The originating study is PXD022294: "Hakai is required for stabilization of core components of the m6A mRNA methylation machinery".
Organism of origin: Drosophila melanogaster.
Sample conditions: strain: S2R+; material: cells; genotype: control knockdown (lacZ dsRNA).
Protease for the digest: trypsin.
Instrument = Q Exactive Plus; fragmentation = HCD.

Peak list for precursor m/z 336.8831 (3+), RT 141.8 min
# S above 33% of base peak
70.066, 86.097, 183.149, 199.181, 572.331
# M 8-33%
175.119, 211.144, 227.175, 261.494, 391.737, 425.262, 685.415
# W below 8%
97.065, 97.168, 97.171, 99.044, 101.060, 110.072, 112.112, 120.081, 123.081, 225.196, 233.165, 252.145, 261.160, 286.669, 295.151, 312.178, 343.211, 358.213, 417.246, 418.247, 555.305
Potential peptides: {"LLPIFLHR": "99%"}
Chemical formula: C50H81N13O9
Monoisotopic mass: 1007.6280 Da
Precursor error: -0.5 ppm
Share of listed intensity explained: 96%
Species: Drosophila melanogaster
Precursor neutral mass: 1007.627 Da
Annotation: 70.066 = immonium P; 86.097 = immonium L/I; 110.072 = immonium H; 120.081 = immonium F; 175.119 = y1; 183.149 = internal LP-CO; 199.181 = a2; 211.144 = internal LP; 227.175 = b2; 233.165 = internal IF-CO; 261.160 = internal IF; 261.494 = y6^3+; 286.669 = y4^2+; 295.151 = y2-NH3; 312.178 = y2; 343.211 = y5^2+; 358.213 = internal PIF; 391.737 = y6^2+; 425.262 = y3; 555.305 = y4-NH3; 572.331 = y4; 685.415 = y5